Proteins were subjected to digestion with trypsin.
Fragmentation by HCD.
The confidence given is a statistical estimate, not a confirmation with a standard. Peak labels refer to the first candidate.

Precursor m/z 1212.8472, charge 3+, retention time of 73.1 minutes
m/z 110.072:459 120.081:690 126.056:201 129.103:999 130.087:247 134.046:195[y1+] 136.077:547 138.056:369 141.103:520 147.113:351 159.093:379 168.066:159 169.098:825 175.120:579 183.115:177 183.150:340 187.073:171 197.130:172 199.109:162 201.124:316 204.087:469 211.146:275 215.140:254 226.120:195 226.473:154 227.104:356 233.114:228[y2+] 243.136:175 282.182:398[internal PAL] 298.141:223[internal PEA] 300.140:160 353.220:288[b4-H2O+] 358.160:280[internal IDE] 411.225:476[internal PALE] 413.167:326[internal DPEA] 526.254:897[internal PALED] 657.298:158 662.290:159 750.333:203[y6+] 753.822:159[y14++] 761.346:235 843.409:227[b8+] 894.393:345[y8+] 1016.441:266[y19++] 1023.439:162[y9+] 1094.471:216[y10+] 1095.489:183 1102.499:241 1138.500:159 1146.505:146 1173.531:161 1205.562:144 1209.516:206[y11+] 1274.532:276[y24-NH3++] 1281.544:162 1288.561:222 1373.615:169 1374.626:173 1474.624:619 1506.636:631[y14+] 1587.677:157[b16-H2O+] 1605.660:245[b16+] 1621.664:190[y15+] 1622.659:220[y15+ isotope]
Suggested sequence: LGLSIDEDGGDAEADM[Oxidation]PALEDPEADAEGSKMEEVD
Reliability: 0.90
Other contenders: none close
Elemental formula: C147H230N36O67S2
Precursor mass error: +1.6 ppm
Bond coverage: 11 of 34
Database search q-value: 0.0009
Measured neutral mass: 3635.520 Da